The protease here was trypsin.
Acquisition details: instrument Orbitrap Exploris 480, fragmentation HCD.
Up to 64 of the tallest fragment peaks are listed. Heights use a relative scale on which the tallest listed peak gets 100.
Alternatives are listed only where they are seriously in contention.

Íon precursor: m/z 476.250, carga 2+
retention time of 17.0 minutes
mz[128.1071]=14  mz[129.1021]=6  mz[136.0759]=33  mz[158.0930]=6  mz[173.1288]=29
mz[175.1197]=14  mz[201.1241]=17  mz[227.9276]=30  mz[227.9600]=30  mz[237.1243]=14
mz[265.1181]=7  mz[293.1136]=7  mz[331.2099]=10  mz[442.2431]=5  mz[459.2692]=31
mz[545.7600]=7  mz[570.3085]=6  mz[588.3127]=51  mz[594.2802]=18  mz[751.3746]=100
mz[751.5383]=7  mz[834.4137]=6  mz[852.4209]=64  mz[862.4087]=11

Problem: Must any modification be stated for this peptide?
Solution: None.

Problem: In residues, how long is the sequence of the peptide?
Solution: It contains 8 residues.

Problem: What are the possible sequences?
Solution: VTYEQGVR (99%)

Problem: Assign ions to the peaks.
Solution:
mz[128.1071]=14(unassigned)  mz[129.1021]=6(unassigned)  mz[136.0759]=33(Imm-Y)  mz[158.0930]=6(y1-NH3+)  mz[173.1288]=29(a2+)
mz[175.1197]=14(y1+)  mz[201.1241]=17(b2+)  mz[227.9276]=30(unassigned)  mz[227.9600]=30(unassigned)  mz[237.1243]=14(int. TY-CO)
mz[265.1181]=7(int. TY)  mz[293.1136]=7(int. YE)  mz[331.2099]=10(y3+)  mz[442.2431]=5(y4-NH3+)  mz[459.2692]=31(y4+)
mz[545.7600]=7(unassigned)  mz[570.3085]=6(unassigned)  mz[588.3127]=51(y5+)  mz[594.2802]=18(unassigned)  mz[751.3746]=100(y6+)
mz[751.5383]=7(unassigned)  mz[834.4137]=6(y7-H2O+)  mz[852.4209]=64(y7+)  mz[862.4087]=11(unassigned)

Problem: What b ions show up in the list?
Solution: b2.

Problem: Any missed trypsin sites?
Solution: The peptide contains none.